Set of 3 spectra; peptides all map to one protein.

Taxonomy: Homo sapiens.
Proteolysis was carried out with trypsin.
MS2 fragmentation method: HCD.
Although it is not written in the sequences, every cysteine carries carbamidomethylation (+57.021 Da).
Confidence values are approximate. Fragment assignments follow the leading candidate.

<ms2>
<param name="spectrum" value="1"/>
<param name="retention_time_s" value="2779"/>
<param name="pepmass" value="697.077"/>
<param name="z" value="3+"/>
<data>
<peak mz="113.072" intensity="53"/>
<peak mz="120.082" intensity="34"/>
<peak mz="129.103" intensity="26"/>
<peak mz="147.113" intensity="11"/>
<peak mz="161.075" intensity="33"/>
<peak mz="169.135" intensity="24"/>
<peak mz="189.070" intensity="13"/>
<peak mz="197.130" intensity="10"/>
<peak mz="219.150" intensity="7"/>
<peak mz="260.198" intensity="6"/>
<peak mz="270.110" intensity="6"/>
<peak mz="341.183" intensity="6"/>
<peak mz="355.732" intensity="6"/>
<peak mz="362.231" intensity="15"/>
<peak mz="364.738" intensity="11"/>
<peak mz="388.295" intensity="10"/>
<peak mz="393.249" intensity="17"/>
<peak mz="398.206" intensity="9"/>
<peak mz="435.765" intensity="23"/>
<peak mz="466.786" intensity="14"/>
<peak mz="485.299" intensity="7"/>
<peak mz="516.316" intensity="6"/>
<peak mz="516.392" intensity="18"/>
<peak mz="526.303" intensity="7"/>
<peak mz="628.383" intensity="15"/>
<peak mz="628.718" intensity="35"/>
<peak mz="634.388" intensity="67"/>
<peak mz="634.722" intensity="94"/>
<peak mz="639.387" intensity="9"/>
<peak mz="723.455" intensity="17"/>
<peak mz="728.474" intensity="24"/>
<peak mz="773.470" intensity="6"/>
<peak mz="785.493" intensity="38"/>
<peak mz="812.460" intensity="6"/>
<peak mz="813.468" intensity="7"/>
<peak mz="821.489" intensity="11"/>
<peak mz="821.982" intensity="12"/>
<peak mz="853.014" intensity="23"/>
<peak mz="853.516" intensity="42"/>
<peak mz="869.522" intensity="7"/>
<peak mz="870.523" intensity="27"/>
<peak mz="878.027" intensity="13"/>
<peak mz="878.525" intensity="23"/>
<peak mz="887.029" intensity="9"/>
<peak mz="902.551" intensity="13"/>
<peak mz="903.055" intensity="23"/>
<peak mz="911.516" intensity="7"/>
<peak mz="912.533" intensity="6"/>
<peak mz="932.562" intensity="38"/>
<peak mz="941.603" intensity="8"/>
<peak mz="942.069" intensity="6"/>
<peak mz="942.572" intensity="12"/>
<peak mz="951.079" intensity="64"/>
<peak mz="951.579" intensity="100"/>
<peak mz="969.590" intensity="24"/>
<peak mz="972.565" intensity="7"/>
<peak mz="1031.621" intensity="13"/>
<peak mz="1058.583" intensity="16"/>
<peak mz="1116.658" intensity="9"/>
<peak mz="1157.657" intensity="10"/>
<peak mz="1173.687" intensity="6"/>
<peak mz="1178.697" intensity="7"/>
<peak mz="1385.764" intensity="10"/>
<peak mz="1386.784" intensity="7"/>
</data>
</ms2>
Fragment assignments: 147.11: y1 +K, 260.20: y2 +L, 388.30: y3 +K, 516.39: y4 +K, 728.47: y6 +PD, 364.74: y6^2+, 785.49: y7 +G, 393.25: y7^2+, 932.56: y8 +F, 466.79: y8^2+, 1031.62: y9 +V, 516.32: y9^2+, 1178.70: y10 +F, 639.39: y11^2+ +V, 853.01: y15^2+, 902.55: y16^2+ +V, 951.08: y17^2+ +P, 634.39: y17^3+, 189.07: b2 +GM, 911.52: b9, 1058.58: b10 +F, 1157.66: b11 +V, 129.10: y1-18, 355.73: y6-18^2+, 942.07: y17-18^2+, 942.57: y17-17^2+, 161.08: a2, 270.11: internal-GPD, 341.18: internal-PDK, 398.21: internal-GPDK, 120.08: Imm-F, 634.72: y17^3+ iso1, 853.52: y15^2+ iso1, 903.06: y16^2+ iso1, 951.58: y17^2+ iso1
Assignment: GMPVTARVVFVFGPDKKLK, very strong

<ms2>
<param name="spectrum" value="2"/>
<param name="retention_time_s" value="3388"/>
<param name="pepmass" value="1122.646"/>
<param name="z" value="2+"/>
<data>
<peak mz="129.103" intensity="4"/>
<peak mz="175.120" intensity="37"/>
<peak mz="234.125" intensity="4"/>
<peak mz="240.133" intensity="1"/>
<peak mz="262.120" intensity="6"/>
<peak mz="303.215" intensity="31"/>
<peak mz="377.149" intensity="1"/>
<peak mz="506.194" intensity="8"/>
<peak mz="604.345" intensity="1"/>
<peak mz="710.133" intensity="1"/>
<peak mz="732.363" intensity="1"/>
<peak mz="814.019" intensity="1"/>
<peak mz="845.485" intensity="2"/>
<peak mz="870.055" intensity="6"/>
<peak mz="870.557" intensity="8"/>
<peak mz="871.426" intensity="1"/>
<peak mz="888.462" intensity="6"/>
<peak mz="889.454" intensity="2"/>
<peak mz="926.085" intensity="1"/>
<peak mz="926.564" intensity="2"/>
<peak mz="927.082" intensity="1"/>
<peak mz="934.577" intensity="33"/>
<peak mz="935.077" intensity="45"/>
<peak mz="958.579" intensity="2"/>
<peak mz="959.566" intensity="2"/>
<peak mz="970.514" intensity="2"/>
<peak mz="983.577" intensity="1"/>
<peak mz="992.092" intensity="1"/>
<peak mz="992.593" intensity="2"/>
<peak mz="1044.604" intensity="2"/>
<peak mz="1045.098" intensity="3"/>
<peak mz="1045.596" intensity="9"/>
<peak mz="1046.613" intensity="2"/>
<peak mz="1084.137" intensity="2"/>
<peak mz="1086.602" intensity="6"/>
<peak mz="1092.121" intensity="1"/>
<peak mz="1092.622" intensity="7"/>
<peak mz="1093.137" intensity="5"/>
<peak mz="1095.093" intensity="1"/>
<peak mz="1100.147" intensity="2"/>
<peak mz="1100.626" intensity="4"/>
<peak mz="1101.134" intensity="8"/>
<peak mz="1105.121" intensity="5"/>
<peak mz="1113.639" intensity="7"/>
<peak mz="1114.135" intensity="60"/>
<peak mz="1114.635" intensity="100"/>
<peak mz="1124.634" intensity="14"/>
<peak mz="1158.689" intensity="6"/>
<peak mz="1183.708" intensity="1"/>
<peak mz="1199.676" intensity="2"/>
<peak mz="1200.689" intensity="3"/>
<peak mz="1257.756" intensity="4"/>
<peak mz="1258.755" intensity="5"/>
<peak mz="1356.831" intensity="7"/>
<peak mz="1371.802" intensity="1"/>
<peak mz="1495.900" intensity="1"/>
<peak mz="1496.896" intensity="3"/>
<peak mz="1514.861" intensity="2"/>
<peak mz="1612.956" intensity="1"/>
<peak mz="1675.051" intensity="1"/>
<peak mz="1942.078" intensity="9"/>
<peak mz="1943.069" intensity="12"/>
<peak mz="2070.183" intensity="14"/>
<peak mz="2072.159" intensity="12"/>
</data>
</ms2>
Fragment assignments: 175.12: y1 +R, 303.22: y2 +K, 604.35: y5 +TAE, 845.49: y7 +QL, 958.58: y8 +L, 1045.60: y9 +S, 1158.69: y10 +I, 1257.76: y11 +V, 1356.83: y12 +V, 870.06: y15^2+ +ILR, 934.58: y16^2+ +E, 992.09: y17^2+ +D, 262.12: b2 +NF, 377.15: b3 +D, 506.19: b4 +E, 732.36: b6 +IL, 888.46: b7 +R, 1086.60: b9 +VV, 1199.68: b10 +I, 1942.08: b17, 2070.18: b18 +K, 1495.90: y13-17, 983.58: y17-17^2+, 871.43: b7-17, 970.51: b8-17, 234.13: a2, 1113.64: prec-18^2+, 1114.14: prec-17^2+, 870.56: y15^2+ iso1, 935.08: y16^2+ iso1, 992.59: y17^2+ iso1, 1114.64: prec-17^2+ iso1, 1258.76: y11 iso1, 1943.07: b17 iso1
Assignment: NFDEILRVVISLQLTAEKR, very strong

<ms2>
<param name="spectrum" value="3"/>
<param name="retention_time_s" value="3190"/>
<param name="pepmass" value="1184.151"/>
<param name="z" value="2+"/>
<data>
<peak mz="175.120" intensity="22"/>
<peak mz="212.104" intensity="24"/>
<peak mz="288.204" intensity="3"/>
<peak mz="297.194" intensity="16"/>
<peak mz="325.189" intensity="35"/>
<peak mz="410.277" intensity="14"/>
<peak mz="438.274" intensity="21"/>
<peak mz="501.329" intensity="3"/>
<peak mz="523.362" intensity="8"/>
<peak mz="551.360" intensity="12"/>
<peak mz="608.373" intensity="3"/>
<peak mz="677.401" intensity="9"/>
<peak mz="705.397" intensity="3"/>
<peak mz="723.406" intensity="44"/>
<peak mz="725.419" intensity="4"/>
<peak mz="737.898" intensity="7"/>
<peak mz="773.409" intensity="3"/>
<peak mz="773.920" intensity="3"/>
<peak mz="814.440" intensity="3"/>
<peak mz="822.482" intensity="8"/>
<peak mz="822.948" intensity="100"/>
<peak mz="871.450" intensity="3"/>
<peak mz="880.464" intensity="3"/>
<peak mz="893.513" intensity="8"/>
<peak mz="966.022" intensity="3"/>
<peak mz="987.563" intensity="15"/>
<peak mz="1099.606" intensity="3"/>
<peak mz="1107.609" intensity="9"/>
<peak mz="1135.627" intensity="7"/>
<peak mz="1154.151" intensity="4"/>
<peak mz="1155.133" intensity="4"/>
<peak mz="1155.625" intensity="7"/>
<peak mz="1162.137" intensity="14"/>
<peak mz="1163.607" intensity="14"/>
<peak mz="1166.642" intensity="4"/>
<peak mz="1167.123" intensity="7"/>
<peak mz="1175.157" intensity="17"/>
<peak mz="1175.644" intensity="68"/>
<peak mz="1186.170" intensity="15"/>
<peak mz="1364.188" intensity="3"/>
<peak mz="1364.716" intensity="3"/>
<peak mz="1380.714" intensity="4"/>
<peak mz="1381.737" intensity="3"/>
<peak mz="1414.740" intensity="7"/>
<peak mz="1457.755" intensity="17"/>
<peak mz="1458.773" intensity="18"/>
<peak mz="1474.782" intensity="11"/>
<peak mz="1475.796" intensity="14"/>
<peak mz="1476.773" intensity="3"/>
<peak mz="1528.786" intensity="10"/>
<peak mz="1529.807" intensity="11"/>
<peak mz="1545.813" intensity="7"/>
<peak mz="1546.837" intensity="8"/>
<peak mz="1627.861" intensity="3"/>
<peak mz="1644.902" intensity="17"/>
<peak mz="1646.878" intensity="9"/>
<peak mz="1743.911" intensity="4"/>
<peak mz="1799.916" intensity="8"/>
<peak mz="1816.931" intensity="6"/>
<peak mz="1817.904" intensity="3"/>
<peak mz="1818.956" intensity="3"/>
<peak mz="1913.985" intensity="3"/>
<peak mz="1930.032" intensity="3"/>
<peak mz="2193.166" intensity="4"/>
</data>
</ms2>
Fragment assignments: 175.12: y1 +R, 288.20: y2 +I, 501.33: y4 +GR, 987.56: y9, 1474.78: y13, 737.90: y13^2+, 1545.81: y14 +A, 773.41: y14^2+, 1644.90: y15 +V, 822.95: y15^2+, 880.46: y16^2+ +D, 1816.93: y17 +G, 1930.03: y18 +L, 1135.63: y22^2+, 212.10: b3 +PGG, 325.19: b4 +L, 438.27: b5 +L, 551.36: b6 +L, 608.37: b7 +G, 723.41: b8 +D, 822.48: b9 +V, 893.51: b10 +A, 1380.71: b14, 2193.17: b22, 1099.61: y10-17, 1457.76: y13-17, 1528.79: y14-17, 1627.86: y15-17, 814.44: y15-17^2+, 871.45: y16-18^2+, 1799.92: y17-17, 705.40: b8-18, 297.19: a4, 410.28: a5, 523.36: a6, 1175.16: prec-18^2+, 1175.64: prec-17^2+, 1475.80: y13 iso1
Assignment: PGGLLLGDVAPNFEANTTVGRIR, very strong

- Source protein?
  Peroxiredoxin-6 (PRDX6, P30041).

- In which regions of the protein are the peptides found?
  PGGLLLGDVAPNFEANTTVGRIR (2-24), GMPVTARVVFVFGPDKKLK (126-144), NFDEILRVVISLQLTAEKR (156-174).

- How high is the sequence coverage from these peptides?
  61 of its 224 residues (27%).